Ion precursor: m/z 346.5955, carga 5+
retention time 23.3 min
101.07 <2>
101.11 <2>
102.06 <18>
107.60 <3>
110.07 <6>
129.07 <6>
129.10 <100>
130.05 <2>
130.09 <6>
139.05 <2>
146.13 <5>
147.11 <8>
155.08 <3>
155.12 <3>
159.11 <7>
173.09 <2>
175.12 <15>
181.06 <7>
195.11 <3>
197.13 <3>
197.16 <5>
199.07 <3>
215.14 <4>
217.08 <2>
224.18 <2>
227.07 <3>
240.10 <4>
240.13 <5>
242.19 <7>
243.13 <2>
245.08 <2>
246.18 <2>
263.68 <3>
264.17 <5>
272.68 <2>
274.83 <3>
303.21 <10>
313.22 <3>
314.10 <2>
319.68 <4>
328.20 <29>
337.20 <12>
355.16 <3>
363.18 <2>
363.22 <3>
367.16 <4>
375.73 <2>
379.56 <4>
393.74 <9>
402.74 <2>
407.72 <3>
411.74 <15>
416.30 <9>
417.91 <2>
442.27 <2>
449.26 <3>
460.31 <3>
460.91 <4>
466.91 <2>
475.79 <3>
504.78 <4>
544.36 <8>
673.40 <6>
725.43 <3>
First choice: KIAEKDEEIEQLKR [99%]
Modified residues: none
Calculated mass: 1727.9418 Da
Precursor error: -0.4 ppm
Species: Homo sapiens
Order taken from the database: K1-I2, K5-E7
Labelled peaks:
101.07 <2> imm. Q
101.11 <2> a1
102.06 <18> imm. E
107.60 <3> n/a
110.07 <6> n/a
129.07 <6> n/a
129.10 <100> n/a
130.05 <2> n/a
130.09 <6> n/a
139.05 <2> n/a
146.13 <5> n/a
147.11 <8> n/a
155.08 <3> n/a
155.12 <3> n/a
159.11 <7> n/a
173.09 <2> n/a
175.12 <15> y1
181.06 <7> n/a
195.11 <3> n/a
197.13 <3> n/a
197.16 <5> n/a
199.07 <3> n/a
215.14 <4> n/a
217.08 <2> n/a
224.18 <2> b2-H2O
227.07 <3> n/a
240.10 <4> n/a
240.13 <5> n/a
242.19 <7> b2
243.13 <2> n/a
245.08 <2> n/a
246.18 <2> n/a
263.68 <3> n/a
264.17 <5> y4-NH3^2
272.68 <2> y4^2
274.83 <3> n/a
303.21 <10> y2
313.22 <3> b3
314.10 <2> n/a
319.68 <4> n/a
328.20 <29> y5-H2O^2
337.20 <12> y5^2
355.16 <3> n/a
363.18 <2> n/a
363.22 <3> n/a
367.16 <4> n/a
375.73 <2> n/a
379.56 <4> n/a
393.74 <9> y6^2
402.74 <2> n/a
407.72 <3> b7^2
411.74 <15> n/a
416.30 <9> y3
417.91 <2> n/a
442.27 <2> b4
449.26 <3> y7-H2O^2
460.31 <3> n/a
460.91 <4> n/a
466.91 <2> n/a
475.79 <3> n/a
504.78 <4> n/a
544.36 <8> y4
673.40 <6> y5
725.43 <3> n/a

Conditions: The analysed material came from Homo sapiens. Conditions of this sample: method: strong cation exchange fractionation; extract: strong cation exchange peptide fraction; fraction: SCX fraction 5. Digestion was done with trypsin. Peptide fragmentation: HCD.